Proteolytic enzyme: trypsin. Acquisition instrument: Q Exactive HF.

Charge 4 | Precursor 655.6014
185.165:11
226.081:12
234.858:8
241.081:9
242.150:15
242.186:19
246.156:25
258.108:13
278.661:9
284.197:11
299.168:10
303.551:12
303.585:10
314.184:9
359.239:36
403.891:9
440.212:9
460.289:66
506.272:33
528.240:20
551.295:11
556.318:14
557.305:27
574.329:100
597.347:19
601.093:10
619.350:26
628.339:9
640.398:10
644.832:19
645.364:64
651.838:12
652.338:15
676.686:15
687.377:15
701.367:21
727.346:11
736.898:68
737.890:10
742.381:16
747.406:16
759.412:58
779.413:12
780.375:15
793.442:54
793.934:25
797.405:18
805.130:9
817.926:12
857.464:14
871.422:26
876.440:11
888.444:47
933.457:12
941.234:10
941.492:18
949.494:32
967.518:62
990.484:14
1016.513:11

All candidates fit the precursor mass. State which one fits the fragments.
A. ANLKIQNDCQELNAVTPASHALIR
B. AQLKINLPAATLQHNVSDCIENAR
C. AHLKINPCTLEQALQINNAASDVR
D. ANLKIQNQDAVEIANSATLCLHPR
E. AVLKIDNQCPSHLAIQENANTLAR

Select E (AVLKIDNQCPSHLAIQENANTLAR). b and y ions that find a matching peak: 1 for A, 2 for B, 0 for C, 2 for D and 14 for E.

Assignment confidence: very likely
What each peak is: 242.150 is internal IQ, 242.186 is internal LK, 246.156 is y2, 258.108 is internal QE, 278.661 is y5-H2O++, 284.197 is b3, 314.184 is y6-H2O++, 359.239 is y3, 460.289 is y4, 506.272 is internal PSHLA, 556.318 is y5-H2O, 557.305 is y5-NH3, 574.329 is y5, 619.350 is internal PSHLAI, 628.339 is y6-NH3, 640.398 is b6, 644.832 is b12-H2O++, 645.364 is y6, 701.367 is b13-H2O++, 736.898 is b14-H2O++, 742.381 is y7-NH3, 759.412 is y7, 779.413 is y21+++, 793.442 is b15-H2O++, 793.934 is b15-NH3++, 817.926 is y15++, 857.464 is b16-H2O++, 871.422 is y8-NH3, 888.444 is y8, 933.457 is y17++, 967.518 is b9-H2O, 990.484 is y18++, 1016.513 is y9